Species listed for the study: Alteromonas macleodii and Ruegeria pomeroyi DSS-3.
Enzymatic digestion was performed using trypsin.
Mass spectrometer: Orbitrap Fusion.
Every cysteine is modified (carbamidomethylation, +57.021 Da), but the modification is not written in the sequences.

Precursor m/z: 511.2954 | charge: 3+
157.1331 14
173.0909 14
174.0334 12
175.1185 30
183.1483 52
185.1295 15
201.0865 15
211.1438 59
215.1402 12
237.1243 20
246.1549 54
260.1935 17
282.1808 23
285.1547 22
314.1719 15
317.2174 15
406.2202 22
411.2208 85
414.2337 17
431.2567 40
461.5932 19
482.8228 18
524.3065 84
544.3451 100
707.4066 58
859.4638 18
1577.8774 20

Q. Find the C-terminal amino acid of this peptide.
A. K = lysine.

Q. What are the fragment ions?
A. 260.1935: y2, 317.2174: y3, 431.2567: y4, 544.3451: y5, 707.4066: y6, 211.1438: b2, 524.3065: b5, 414.2337: y4-NH3, 183.1483: a2, 157.1331: int(LA-CO), 173.0909: int(AE-CO), 185.1295: int(LA), 201.0865: int(AE), 282.1808: int(PLA), 285.1547: int(LNG), 314.1719: int(LAE), 411.2208: int(PLAE)

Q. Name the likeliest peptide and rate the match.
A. LPLAEISTYLNGLK
Posterior probability: 99%

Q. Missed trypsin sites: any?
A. None.